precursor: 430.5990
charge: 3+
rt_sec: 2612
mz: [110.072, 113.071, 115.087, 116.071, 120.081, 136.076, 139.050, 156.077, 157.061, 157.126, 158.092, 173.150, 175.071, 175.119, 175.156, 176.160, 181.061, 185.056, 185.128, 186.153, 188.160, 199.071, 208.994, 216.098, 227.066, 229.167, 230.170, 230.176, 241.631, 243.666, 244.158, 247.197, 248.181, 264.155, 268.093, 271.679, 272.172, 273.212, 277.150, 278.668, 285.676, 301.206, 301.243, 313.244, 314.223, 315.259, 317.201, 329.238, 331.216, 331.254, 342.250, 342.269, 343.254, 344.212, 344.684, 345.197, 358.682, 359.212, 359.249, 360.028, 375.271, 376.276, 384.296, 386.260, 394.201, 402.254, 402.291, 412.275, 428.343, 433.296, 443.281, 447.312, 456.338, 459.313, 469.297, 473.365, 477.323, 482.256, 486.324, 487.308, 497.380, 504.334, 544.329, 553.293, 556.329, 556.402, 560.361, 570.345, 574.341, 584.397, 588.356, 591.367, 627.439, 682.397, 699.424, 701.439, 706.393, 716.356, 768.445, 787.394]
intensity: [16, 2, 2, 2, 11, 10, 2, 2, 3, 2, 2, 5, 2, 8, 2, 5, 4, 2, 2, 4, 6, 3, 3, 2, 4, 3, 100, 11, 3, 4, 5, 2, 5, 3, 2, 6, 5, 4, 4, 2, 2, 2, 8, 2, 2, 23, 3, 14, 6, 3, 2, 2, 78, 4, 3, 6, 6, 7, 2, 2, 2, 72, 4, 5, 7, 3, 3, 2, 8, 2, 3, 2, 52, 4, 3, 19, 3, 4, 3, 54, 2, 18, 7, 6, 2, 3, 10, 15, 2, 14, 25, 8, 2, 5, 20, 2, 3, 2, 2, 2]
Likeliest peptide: [TMT6plex]-LLQDSQK[TMT6plex]
Confidence: 99%
Formula: C51[13C]8H102N12[15N]2O17; Explained intensity: 56%; Cleavages seen: 6 of 6; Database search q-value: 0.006; Source protein: Unconventional myosin-XVIIIa (MYO18A, Q92614); Species: Homo sapiens; Neutral mass: 1288.775 Da; Residues whose order the peaks leave open: none
Peak assignments:
- 376.276: y1
- 504.334: y2
- 591.367: y3
- 706.393: y4
- 343.254: b1
- 456.338: b2
- 584.397: b3
- 699.424: b4
- 359.249: y1-17
- 486.324: y2-18
- 487.308: y2-17
- 244.158: y2-17^2+
- 574.341: y3-17
- 682.397: b4-17
- 768.445: b5-18
- 315.259: a1
- 428.343: a2
- 556.402: a3
- 216.098: SQ internal
- 230.170: whole tag

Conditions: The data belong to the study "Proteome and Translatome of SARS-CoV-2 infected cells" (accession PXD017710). The sample was obtained from Homo sapiens. Conditions of this sample: run type: fraction series; material: cells; fraction: 5. Cleaved with trypsin. MS/MS on Q Exactive HF, fragmentation by HCD.